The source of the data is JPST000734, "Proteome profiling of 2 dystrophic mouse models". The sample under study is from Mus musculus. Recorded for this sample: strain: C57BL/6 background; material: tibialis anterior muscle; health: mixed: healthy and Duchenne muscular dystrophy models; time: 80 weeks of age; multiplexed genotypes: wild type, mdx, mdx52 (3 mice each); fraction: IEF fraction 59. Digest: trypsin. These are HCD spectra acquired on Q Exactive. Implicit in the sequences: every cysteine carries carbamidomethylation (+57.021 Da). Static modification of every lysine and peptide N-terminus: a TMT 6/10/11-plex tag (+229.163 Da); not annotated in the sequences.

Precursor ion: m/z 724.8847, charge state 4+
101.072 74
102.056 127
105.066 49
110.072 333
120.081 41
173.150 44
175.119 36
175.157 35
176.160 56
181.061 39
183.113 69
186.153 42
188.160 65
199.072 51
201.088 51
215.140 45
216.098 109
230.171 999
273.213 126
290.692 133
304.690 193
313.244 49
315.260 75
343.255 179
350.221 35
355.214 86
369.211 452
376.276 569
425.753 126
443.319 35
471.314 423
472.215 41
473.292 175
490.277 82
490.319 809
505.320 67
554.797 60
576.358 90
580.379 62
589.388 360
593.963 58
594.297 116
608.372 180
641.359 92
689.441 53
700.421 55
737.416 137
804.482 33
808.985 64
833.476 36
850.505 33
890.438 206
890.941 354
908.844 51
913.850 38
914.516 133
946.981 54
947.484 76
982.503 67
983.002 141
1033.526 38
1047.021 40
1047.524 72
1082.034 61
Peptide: IQHELEEAEERADIAESQVNK
ID confidence: 50%
Could also be: LQHELEEAEERADIAESQVNK (50%)
The I/L forms fit the peaks equally well.
Fragment matches (top candidate): 376.276 y1, 490.319 y2, 589.388 y3, 804.482 y5, 343.255 b1, 471.314 b2, 608.372 b3, 304.690 b3++, 737.416 b4, 369.211 b4++, 850.505 b5, 425.753 b5++, 490.277 b6++, 554.797 b7++, 890.438 b13++, 593.963 b13+++, 946.981 b14++, 982.503 b15++, 1047.021 b16++, 473.292 y2-NH3, 700.421 y4-NH3, 833.476 b5-NH3, 1082.034 b17-NH3++, 315.260 a1, 443.319 a2, 580.379 a3, 201.088 int EA, 216.098 int SQ, 472.215 int ERAD, 101.072 imm Q, 102.056 imm E, 110.072 imm H, 230.171 whole tag, 594.297 b13+++ 13C, 890.941 b13++ 13C, 947.484 b14++ 13C, 983.002 b15++ 13C, 1047.524 b16++ 13C